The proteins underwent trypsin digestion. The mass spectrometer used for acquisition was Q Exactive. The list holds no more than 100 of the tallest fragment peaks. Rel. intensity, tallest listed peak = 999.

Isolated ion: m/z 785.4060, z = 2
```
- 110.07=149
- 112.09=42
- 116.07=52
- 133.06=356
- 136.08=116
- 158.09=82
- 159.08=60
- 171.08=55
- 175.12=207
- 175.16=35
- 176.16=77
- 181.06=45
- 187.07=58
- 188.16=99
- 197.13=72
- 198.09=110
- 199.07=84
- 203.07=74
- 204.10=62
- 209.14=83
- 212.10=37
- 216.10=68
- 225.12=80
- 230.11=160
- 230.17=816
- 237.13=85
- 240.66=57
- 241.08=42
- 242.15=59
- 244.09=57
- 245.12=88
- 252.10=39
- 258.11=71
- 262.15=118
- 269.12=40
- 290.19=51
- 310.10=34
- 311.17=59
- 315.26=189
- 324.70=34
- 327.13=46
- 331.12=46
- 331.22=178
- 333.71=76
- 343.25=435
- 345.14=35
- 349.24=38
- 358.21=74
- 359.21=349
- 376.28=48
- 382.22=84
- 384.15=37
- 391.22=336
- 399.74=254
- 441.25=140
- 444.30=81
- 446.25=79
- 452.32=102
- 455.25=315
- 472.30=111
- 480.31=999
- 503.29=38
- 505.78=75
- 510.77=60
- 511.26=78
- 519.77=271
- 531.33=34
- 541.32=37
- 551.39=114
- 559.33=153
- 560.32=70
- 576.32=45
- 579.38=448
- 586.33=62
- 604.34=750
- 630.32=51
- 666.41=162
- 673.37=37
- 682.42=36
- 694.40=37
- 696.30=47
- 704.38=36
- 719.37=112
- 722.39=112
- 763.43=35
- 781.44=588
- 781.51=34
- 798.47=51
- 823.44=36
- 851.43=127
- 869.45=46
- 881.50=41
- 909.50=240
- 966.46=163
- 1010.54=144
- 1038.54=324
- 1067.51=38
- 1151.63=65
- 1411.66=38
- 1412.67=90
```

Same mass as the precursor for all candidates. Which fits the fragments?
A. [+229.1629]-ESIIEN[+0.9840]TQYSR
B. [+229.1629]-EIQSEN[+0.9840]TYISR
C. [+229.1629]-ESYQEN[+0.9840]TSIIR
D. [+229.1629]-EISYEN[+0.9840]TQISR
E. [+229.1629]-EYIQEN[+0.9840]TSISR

Pick D, [+229.1629]-EISYEN[+0.9840]TQISR.

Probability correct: 0.90
Assignments: 230.17 [tag ion]; 604.34 [y5]; 359.21 [b1]; 175.12 [y1]; 331.22 [a1]; 966.46 [b6]; 559.33 [b3]; 851.43 [b5]; 262.15 [y2]; 136.08 [imm. Y]; 719.37 [y6]; 722.39 [b4]; 472.30 [b2]; 245.12 [y2-17]; 158.09 [y1-17]; 444.30 [a2]; 358.21 [y3-17]; 586.33 [y5-18]; 327.13 [internal N[+0.9840]TQ-18]; 112.09 [imm. R-17]; 1067.51 [b7]; 503.29 [y4]; 694.40 [a4]; 541.32 [b3-18]; 823.44 [a5]; 704.38 [b4-18]; 345.14 [internal N[+0.9840]TQ]; 531.33 [a3]